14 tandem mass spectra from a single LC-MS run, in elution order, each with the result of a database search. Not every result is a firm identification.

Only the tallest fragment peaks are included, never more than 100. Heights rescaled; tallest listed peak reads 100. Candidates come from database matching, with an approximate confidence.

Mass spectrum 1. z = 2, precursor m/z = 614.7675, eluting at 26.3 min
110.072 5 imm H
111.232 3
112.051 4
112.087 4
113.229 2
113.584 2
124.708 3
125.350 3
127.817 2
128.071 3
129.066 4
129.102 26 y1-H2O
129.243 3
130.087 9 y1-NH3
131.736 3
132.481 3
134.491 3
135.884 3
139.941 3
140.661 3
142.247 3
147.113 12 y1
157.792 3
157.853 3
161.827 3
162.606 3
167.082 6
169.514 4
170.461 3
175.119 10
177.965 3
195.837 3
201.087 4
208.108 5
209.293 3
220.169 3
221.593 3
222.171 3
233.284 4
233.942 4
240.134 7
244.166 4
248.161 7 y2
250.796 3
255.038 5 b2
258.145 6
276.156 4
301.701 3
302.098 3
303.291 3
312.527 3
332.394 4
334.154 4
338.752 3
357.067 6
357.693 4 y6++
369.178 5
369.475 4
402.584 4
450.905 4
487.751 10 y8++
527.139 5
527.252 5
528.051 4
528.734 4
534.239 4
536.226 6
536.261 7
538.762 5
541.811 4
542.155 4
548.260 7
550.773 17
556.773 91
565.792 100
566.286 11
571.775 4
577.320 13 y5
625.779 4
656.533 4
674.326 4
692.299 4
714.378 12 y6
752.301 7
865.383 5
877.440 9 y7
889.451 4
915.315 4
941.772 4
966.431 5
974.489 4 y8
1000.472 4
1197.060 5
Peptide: SS[Phospho]PYHSELTK [possible]; alternatively S[Phospho]SPYHSELTK [unlikely]
The doubt is over which residue is modified.

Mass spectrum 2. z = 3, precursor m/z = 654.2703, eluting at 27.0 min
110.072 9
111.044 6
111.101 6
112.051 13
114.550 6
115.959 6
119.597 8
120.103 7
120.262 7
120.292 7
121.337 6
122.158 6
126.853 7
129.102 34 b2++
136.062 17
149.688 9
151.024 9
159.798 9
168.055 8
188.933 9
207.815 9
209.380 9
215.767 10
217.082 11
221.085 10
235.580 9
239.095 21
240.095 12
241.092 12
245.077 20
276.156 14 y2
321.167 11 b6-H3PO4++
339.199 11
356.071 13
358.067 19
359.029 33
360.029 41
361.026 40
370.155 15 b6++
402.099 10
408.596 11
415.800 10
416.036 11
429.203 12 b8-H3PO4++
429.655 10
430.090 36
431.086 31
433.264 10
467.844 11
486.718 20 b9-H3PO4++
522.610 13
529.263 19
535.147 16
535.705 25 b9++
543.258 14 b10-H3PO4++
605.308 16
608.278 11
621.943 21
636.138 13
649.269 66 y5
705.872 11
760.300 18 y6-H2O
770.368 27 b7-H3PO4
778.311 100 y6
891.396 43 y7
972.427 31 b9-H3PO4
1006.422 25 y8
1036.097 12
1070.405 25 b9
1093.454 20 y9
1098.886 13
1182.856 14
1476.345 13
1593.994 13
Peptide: KKAS[Phospho]EDESDLEDEEEK [confident]

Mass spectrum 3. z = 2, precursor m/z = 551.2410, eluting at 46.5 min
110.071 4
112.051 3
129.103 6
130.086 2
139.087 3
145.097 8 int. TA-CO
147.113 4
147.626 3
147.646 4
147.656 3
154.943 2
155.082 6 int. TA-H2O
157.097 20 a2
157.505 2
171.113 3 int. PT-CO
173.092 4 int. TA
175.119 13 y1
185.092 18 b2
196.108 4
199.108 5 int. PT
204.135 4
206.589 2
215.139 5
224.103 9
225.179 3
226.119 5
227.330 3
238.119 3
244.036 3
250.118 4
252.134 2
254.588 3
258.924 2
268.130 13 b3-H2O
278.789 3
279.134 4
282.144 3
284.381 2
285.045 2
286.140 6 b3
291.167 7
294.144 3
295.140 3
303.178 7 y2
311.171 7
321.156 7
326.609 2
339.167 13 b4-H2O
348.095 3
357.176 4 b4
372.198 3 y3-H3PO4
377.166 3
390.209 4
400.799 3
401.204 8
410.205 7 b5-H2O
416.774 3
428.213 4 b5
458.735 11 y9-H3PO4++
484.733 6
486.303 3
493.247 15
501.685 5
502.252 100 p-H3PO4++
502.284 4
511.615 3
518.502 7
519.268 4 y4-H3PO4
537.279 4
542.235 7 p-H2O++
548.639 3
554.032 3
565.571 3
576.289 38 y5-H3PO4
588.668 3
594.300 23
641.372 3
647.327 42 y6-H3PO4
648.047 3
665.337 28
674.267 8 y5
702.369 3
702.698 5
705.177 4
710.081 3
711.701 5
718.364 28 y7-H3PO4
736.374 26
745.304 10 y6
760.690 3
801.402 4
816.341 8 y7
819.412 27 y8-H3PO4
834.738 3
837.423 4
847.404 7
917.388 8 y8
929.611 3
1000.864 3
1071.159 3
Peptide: SPTAAGFS[Phospho]QR [confident]

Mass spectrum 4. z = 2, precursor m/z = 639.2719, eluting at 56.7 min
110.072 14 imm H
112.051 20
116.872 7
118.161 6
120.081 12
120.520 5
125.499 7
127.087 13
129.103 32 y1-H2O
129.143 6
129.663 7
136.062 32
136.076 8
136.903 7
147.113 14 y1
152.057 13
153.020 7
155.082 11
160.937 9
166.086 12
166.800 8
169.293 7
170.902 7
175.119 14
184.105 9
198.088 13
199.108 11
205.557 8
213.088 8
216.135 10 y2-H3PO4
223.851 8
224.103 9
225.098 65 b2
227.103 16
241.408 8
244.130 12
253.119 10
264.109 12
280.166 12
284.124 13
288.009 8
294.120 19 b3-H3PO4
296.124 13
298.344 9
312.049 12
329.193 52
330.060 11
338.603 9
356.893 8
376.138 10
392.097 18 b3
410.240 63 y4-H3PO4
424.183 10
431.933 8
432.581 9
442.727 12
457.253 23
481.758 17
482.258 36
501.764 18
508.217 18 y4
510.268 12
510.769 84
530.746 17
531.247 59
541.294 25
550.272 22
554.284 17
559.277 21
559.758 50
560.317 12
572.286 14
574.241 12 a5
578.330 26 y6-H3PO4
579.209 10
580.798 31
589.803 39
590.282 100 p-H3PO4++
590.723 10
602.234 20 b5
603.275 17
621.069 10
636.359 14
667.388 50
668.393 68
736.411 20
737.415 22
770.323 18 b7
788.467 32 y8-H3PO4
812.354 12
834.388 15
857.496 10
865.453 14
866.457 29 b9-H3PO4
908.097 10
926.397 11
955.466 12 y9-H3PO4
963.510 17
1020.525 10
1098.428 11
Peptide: SHS[Phospho]PLPAPPS[Phospho]K [confident]

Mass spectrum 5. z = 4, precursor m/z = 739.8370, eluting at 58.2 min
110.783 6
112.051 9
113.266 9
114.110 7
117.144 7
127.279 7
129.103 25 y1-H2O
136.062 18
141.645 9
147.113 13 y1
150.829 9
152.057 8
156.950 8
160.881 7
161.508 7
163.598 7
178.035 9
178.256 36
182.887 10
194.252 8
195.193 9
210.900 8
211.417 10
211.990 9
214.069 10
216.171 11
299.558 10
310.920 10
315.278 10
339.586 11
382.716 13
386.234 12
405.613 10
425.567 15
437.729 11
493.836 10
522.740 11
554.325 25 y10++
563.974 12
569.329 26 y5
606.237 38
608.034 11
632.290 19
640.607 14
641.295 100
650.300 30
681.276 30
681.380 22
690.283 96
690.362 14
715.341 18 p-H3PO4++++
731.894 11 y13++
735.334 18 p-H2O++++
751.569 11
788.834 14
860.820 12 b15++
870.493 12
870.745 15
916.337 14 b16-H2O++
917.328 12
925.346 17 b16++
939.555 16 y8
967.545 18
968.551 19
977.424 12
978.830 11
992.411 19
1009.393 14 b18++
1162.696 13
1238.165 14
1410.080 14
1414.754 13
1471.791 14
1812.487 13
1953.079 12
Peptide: AQEHTDTGDRSES[Phospho]PEEPALEKPPLDK [possible]; alternatively AQEHTDTGDRS[Phospho]ESPEEPALEKPPLDK [unlikely]; alternatively AQEHT[Phospho]DTGDRSESPEEPALEKPPLDK [unlikely]
The doubt is over which residue is modified.

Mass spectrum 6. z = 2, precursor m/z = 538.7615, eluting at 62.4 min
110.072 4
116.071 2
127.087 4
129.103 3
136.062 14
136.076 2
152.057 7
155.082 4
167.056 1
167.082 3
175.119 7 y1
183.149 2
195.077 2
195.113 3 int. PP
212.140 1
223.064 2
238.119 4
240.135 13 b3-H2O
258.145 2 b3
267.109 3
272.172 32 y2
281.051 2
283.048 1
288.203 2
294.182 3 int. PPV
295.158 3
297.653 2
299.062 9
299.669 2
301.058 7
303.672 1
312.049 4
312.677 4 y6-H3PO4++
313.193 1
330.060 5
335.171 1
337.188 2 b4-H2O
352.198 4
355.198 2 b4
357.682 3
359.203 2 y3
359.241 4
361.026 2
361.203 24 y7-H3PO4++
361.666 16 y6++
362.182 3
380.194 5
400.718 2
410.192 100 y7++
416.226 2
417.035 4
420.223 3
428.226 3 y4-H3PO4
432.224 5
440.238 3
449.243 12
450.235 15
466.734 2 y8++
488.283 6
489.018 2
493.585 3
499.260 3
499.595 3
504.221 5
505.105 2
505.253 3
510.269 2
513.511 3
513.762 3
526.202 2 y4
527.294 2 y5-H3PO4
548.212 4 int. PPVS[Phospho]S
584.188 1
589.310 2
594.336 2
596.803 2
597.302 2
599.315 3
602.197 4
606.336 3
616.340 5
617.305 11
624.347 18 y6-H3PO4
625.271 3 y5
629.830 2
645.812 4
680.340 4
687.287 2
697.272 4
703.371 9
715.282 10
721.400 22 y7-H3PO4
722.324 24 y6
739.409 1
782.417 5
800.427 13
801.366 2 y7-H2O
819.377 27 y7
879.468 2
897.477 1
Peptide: GSLPPVS[Phospho]SPR [likely]; alternatively GSLPPVSS[Phospho]PR [unlikely]
The doubt is over which residue is modified.

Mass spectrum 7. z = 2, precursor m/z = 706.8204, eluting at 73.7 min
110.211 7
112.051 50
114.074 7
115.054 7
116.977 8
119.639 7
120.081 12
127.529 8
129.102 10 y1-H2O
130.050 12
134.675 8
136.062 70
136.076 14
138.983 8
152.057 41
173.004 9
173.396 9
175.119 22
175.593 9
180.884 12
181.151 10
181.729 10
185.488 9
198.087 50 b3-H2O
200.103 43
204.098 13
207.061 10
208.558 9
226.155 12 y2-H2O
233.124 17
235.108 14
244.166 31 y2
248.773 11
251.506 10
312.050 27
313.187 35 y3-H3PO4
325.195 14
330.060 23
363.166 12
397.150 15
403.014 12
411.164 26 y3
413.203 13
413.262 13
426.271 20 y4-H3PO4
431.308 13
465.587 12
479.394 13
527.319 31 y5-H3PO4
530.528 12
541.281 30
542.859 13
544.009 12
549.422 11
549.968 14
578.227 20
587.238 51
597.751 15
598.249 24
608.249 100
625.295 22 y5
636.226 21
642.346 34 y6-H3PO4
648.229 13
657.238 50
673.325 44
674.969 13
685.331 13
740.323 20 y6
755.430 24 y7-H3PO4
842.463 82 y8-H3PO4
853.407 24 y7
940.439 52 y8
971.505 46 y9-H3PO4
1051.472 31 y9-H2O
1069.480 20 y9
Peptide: GSAQESLDTIS[Phospho]PK [confident]

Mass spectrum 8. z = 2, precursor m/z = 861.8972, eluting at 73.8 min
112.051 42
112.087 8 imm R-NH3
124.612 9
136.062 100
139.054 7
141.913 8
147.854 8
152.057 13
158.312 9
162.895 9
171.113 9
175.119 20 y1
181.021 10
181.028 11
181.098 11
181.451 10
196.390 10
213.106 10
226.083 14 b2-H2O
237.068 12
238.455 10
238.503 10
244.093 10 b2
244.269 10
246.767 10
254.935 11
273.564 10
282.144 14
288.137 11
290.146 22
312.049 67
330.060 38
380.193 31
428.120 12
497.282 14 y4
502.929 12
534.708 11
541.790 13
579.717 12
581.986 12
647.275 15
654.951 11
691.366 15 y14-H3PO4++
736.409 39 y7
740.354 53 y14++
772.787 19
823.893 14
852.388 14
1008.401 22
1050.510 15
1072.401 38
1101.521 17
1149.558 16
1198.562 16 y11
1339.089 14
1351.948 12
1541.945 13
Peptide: ENPPSPPTS[Phospho]PAAPQPR [likely]; alternatively ENPPSPPT[Phospho]SPAAPQPR [unlikely]
The doubt is over which residue is modified.

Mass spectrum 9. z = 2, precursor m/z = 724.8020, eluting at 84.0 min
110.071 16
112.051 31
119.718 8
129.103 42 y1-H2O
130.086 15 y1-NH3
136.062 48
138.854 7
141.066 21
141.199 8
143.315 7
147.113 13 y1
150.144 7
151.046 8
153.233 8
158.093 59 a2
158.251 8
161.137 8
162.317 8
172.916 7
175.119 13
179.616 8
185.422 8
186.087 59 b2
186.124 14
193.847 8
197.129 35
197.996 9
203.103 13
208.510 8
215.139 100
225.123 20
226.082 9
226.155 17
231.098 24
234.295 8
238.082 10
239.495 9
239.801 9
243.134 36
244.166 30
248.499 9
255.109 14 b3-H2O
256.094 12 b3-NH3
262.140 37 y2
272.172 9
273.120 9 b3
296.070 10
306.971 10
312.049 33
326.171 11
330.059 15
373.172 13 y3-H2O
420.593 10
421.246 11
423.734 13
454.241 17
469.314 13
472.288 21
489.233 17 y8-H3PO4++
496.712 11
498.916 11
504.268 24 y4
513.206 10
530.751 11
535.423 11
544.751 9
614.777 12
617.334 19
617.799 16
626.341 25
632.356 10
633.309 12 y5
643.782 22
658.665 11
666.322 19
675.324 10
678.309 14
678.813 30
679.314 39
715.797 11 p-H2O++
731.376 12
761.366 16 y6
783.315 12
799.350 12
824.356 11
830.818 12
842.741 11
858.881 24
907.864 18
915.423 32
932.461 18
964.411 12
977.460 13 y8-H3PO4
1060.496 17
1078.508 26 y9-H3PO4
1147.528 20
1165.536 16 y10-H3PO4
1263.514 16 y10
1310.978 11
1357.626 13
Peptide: NASTS[Phospho]FQELEDK [confident]

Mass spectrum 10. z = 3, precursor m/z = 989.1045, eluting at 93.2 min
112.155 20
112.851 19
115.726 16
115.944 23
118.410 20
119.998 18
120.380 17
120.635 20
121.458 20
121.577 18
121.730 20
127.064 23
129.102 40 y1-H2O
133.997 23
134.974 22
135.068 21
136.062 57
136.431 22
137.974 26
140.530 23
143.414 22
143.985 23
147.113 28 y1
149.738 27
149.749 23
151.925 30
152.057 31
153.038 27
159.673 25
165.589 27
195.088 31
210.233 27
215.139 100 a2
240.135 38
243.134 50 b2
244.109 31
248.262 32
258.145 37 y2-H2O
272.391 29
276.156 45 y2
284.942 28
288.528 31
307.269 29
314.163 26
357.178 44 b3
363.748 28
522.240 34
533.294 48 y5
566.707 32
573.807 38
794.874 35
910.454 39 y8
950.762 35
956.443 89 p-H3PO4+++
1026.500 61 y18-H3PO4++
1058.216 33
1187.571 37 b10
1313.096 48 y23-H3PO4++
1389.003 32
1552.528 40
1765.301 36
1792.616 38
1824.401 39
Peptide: LENESQDSRKSLEDES[Phospho]QETFGSLEK [possible]; alternatively LENESQDSRKS[Phospho]LEDESQETFGSLEK [unlikely]; alternatively LENESQDS[Phospho]RKSLEDESQETFGSLEK [unlikely]
The doubt is over which residue is modified.

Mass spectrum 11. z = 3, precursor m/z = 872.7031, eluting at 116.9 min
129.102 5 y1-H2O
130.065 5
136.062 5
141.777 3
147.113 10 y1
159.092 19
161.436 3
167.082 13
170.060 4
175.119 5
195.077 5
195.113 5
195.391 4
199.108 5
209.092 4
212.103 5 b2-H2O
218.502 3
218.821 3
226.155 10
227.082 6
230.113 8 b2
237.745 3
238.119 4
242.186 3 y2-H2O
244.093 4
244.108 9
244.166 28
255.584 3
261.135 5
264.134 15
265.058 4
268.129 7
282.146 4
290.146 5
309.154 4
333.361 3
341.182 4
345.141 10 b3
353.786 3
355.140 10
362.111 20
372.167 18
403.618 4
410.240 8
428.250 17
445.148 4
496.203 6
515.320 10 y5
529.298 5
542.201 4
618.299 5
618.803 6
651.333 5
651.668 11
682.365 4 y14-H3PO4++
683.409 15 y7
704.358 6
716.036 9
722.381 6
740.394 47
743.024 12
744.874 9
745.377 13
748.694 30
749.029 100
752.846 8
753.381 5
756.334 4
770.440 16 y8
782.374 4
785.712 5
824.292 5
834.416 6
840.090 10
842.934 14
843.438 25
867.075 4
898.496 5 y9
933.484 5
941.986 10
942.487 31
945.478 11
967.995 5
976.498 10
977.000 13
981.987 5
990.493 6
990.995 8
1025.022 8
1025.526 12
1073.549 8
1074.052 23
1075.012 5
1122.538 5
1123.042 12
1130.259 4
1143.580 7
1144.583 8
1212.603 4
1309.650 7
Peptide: TQDPSS[Phospho]PC[Carbamidomethyl]TTPS[Phospho]PTTQSPAPSAIK [unlikely]; alternatively TQDPSSPC[Carbamidomethyl]TT[Phospho]PS[Phospho]PTTQSPAPSAIK [unlikely]; alternatively TQDPS[Phospho]SPC[Carbamidomethyl]TTPS[Phospho]PTTQSPAPSAIK [unlikely]; alternatively TQDPSSPC[Carbamidomethyl]TT[Phospho]PSPT[Phospho]TQSPAPSAIK [unlikely]
The doubt is over which residue is modified.

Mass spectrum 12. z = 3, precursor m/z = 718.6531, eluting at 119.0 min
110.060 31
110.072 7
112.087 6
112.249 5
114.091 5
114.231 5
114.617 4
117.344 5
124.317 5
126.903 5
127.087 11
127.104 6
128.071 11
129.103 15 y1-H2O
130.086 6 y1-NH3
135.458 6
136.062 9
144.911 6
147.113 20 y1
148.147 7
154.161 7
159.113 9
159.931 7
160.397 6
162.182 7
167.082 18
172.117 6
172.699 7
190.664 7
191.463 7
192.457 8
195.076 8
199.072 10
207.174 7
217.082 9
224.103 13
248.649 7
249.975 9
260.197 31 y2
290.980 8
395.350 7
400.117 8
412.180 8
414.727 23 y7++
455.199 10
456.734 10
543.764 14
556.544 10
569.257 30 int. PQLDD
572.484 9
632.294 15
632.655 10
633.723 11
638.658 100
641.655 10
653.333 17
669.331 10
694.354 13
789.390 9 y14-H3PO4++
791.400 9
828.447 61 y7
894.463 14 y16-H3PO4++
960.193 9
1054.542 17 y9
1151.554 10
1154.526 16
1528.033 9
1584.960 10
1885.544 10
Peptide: TS[Phospho]PLKDNPS[Phospho]PEPQLDDIK [likely]; alternatively T[Phospho]SPLKDNPS[Phospho]PEPQLDDIK [unlikely]
The doubt is over which residue is modified.

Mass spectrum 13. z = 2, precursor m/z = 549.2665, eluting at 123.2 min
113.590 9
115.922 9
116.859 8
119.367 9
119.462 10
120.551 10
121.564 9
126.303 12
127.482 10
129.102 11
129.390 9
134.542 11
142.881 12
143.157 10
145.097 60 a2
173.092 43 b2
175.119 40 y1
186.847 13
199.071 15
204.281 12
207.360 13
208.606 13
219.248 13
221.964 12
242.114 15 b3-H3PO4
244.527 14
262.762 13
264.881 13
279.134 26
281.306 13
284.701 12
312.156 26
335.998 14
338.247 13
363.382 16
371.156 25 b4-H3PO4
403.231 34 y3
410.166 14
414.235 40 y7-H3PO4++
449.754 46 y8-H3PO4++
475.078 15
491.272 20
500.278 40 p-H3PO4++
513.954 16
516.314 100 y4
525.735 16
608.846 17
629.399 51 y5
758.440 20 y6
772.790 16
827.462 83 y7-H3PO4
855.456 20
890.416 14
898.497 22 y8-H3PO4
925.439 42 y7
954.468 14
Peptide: TAS[Phospho]ELLLDR [confident]

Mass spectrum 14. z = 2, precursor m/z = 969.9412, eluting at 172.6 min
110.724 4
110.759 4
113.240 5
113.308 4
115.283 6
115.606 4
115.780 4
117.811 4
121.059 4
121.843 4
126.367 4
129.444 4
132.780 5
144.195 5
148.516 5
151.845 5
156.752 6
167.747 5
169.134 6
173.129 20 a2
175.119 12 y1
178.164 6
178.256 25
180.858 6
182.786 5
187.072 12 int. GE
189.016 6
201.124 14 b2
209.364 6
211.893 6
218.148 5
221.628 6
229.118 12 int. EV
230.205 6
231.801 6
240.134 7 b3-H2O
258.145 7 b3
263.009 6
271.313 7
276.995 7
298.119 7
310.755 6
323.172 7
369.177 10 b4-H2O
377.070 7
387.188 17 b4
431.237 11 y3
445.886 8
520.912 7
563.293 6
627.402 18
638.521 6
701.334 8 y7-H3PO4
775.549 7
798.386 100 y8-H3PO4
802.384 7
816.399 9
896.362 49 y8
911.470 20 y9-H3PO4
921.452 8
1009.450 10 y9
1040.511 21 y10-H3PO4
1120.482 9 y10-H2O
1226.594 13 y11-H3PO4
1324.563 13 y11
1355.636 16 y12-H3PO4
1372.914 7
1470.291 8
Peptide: SLGEVEWELPGSGS[Phospho]QQR [possible]; alternatively SLGEVEWELPGS[Phospho]GSQQR [unlikely]
The doubt is over which residue is modified.

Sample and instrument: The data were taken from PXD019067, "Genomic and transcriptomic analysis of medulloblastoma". This sample is of Mus musculus origin. The study asks how loss of the nuclear-envelope phosphatase CTDNEP1 drives MYC-amplified medulloblastoma. Label-free phosphoproteomics compared primary cerebellar neural progenitor cells from Ctdnep1 conditional knockout mice with control mice to find candidate CTDNEP1 substrates. Primary cerebellar neural progenitor cells, trypsin digestion, phosphopeptide analysis; nano-LC (EASY-nLC 1200, PepMap C18, 260 min gradient) on Orbitrap Fusion Lumos, data-dependent HCD MS/MS, label-free; PEAKS Studio 8.5. Conditions of this sample: material: cerebellar neural progenitor cells (primary culture); extract: phosphopeptides. Peptides were generated by digestion with trypsin.